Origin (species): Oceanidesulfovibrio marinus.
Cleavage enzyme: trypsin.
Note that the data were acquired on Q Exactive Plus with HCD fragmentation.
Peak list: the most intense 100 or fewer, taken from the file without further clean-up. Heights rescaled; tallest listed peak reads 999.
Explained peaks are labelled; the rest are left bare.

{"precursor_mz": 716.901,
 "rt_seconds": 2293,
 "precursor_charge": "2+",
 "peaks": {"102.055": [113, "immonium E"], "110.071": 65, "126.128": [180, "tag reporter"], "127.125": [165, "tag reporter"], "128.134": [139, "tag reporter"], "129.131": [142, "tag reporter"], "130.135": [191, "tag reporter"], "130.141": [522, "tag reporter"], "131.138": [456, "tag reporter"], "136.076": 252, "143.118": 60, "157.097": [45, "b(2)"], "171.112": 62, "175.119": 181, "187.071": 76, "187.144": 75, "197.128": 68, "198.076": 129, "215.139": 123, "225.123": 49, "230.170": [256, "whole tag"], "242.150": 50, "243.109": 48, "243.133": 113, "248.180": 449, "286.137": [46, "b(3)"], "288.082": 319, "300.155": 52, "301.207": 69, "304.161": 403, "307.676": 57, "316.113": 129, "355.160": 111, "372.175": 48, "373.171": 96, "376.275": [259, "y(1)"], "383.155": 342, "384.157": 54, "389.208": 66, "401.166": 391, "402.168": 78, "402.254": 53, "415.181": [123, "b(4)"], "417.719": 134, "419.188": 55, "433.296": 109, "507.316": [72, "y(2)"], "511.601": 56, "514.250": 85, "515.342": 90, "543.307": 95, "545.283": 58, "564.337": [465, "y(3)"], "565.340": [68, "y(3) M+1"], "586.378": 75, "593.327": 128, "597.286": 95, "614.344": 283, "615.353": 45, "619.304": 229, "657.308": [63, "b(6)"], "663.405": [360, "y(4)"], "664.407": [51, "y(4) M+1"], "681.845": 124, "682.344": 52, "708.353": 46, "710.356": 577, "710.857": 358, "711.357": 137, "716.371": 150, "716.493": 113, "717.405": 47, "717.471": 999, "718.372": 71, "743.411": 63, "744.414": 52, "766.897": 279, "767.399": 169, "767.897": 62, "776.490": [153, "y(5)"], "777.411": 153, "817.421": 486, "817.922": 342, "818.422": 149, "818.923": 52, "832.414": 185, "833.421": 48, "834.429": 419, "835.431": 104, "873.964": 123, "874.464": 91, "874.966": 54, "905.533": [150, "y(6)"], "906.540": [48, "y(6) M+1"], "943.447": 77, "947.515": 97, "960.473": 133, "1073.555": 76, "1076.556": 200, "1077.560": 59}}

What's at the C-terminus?
K (lysine).

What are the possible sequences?
1. VGEEIEIVGMK(+229.16) [confident]

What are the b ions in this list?
b2, b3, b4 and b6.